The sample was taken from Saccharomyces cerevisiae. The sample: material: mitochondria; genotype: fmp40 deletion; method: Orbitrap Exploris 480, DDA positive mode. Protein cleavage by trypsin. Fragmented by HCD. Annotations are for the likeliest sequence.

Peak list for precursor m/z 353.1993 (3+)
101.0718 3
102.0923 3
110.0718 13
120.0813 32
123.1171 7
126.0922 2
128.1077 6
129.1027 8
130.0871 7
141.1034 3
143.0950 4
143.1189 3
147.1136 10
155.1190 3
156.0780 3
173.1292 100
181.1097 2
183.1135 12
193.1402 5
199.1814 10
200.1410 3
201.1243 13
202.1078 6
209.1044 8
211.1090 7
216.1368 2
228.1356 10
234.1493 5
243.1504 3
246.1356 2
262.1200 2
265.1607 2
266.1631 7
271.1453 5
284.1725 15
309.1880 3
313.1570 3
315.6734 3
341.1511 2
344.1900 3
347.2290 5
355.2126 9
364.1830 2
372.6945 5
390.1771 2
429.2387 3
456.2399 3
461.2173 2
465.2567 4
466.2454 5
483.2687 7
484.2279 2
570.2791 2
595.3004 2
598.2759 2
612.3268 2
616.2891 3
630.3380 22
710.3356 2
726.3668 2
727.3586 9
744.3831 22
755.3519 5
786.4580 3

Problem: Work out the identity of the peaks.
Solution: 147.1136 is y1 | 284.1725 is y2 | 355.2126 is y3 | 483.2687 is y4 | 630.3380 is y5 | 315.6734 is y5^2 | 744.3831 is y6 | 372.6945 is y6^2 | 429.2387 is y7^2 | 201.1243 is b2 | 456.2399 is b8^2 | 129.1027 is y1-H2O | 130.0871 is y1-NH3 | 266.1631 is y2-H2O | 465.2567 is y4-H2O | 466.2454 is y4-NH3 | 727.3586 is y6-NH3 | 364.1830 is y6-NH3^2 | 183.1135 is b2-H2O | 173.1292 is a2 | 181.1097 is AH-CO internal | 200.1410 is LN-CO internal | 209.1044 is AH internal | 228.1356 is LN internal | 262.1200 is NF internal | 390.1771 is NFQ internal | 461.2173 is NFQA internal | 101.0718 is Imm-Q | 110.0718 is Imm-H | 120.0813 is Imm-F

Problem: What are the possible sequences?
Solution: SLLNFQAHK (high)

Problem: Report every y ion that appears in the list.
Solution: y1, y2, y3, y4, y5, y6 and y7.

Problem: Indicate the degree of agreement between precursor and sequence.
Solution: Compared with the calculated m/z (353.1978), the error amounts to +4.2 ppm.

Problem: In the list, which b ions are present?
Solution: b2 and b8.